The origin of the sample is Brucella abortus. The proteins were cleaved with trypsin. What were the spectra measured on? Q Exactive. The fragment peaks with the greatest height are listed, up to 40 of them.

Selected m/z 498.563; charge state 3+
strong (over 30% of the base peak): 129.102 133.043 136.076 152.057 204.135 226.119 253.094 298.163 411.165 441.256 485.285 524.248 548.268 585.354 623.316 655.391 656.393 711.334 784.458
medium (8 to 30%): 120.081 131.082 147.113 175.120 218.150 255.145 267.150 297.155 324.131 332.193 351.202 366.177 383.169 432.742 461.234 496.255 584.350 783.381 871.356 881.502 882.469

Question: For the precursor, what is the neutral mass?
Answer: First m/z − 1.00728, then × 3: 1492.667 Da.

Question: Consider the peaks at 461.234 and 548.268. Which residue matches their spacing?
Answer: The residue matching the gap of 87.034 is serine (S), residue mass 87.032.

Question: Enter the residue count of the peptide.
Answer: 13 residues long.

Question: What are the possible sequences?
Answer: SADHLVC[Carbamidomethyl]YSENAK (prob. 0.99)

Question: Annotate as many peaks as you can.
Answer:
y1: 147.113
y2: 218.150
y3: 332.193
y4: 461.234
y5: 548.268
y6: 711.334
y7: 871.356
b4: 411.165
b5: 524.248
b6: 623.316
y1-H2O: 129.102
b7-H2O++: 383.169
a2: 131.082
a5: 496.255
int ADH: 324.131
int DHL: 366.177
imm(C(cam)): 133.043
imm(Y): 136.076